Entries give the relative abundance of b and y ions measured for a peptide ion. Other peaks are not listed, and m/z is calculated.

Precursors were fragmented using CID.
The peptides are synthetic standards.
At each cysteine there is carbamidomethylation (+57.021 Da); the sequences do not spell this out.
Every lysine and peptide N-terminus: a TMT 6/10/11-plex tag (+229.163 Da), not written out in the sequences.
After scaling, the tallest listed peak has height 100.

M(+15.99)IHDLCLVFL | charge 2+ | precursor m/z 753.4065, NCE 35
279.170 1 y2
428.233 2 b5^2
508.249 19 b6^2
564.791 60 b7^2
614.325 100 b8^2
627.349 1 b3
687.859 29 b9^2
742.376 1 b4
855.460 4 b5
1015.490 2 b6
1016.523 1 y8
1128.574 2 b7
1129.607 1 y9
1227.643 2 b8

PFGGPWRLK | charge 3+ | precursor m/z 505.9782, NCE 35
188.642 5 y1^2
323.234 4 y3^2
376.276 80 y1
416.274 5 y4^2
464.800 5 y5^2
474.291 18 b2
489.360 93 y2
493.311 11 y6^2
514.287 48 b7^2
521.822 21 y7^2
531.313 14 b3
570.829 9 b8^2
588.334 100 b4
595.356 23 y8^2
645.461 2 y3
685.387 5 b5
871.466 12 b6
985.614 4 y6
1042.636 2 y7

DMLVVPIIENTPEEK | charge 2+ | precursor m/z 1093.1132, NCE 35
345.197 7 b1
376.276 10 y1
476.238 12 b2
505.318 5 y2
589.322 33 b3
688.390 61 b4
731.414 22 y4
749.422 1 y11^2
787.459 70 b5
832.461 5 y5
884.511 2 b6
946.504 9 y6
997.595 6 b7
1075.547 10 y7
1110.679 2 b8
1188.631 8 y8
1239.722 3 b9
1301.715 2 y9
1353.765 2 b10
1398.768 100 y10
1454.813 5 b11
1497.836 21 y11
1596.905 6 y12
1680.908 2 b13
1709.989 2 y13
1809.951 2 b14
1841.029 2 y14